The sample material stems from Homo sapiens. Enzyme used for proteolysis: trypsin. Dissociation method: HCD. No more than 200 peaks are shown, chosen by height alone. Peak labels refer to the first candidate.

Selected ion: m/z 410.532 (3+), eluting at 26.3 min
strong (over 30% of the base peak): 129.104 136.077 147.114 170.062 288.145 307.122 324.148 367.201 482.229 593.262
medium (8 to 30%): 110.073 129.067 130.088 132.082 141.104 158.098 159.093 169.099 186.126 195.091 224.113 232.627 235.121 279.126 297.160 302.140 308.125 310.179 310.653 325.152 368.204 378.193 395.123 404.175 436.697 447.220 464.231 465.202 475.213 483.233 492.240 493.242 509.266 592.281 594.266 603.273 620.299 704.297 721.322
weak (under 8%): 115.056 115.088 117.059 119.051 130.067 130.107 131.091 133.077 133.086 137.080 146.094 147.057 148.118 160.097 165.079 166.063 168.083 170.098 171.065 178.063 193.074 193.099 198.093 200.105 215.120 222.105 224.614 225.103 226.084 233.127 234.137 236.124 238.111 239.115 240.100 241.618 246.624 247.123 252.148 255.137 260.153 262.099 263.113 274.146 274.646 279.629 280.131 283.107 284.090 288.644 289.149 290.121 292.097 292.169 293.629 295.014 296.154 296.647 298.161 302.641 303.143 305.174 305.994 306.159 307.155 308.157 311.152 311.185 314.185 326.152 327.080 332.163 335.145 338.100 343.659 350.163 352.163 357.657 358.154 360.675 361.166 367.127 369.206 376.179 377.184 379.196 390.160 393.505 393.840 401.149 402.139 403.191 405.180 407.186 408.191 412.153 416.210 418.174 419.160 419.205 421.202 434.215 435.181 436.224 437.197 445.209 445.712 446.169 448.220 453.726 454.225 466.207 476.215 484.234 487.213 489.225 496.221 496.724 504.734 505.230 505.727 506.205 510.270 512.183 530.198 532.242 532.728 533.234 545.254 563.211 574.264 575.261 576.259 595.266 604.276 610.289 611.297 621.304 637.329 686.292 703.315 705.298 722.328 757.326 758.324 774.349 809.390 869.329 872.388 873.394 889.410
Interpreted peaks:
  147.114 y(1)
  310.179 y(2)
  367.201 y(3)
  482.229 y(4)
  241.618 y(4)^2
  610.289 y(5)
  809.390 y(7)
  453.726 y(8)^2
  324.148 b(2)
  421.202 b(3)
  492.240 b(4)
  246.624 b(4)^2
  620.299 b(5)
  310.653 b(5)^2
  129.104 y(1)-18
  130.088 y(1)-17
  292.169 y(2)-18
  465.202 y(4)-17
  593.262 y(5)-17
  721.322 y(6)-17
  361.166 y(6)-17^2
  889.410 y(8)-17
  445.209 y(8)-17^2
  403.191 b(3)-18
  603.273 b(5)-17
  302.140 b(5)-17^2
  533.234 b(9)-18^2
  296.154 a(2)
  141.104 internal PA-28
  169.099 internal PA
  200.105 internal AQ
  235.121 internal HP
  297.160 internal PAQ
  306.159 internal HPA
  110.073 imm(H)
  136.077 imm(Y)
  159.093 imm(W)
  130.107 y(1)-18 13C
  131.091 y(1)-17 13C
  137.080 imm(Y) 13C
  148.118 y(1) 13C
  160.097 imm(W) 13C
  236.124 internal HP 13C
  247.123 b(4)^2 13C
  298.161 internal PAQ 13C
  302.641 b(5)-17^2 13C
  303.143 b(5)-17^2 13C2
  311.152 b(5)^2 13C
  311.185 y(2) 13C
  325.152 b(2) 13C
  326.152 b(2) 13C2
  368.204 y(3) 13C
  369.206 y(3) 13C2
  445.712 y(8)-17^2 13C
  454.225 y(8)^2 13C
  466.207 y(4)-17 13C
  483.233 y(4) 13C
  484.234 y(4) 13C2
  493.242 b(4) 13C
  594.266 y(5)-17 13C
  595.266 y(5)-17 13C2
  604.276 b(5)-17 13C
  611.297 y(5) 13C
  621.304 b(5) 13C
  722.328 y(6)-17 13C
Likeliest peptide: WHPAQQN[+0.9840]GYK
Confidence in the match: secure, 99%
Monoisotopic mass: 1228.5625 Da | Matched intensity: 53% | Protein match: Spermatogenesis-associated protein 46 (SPATA46, Q5T0L3)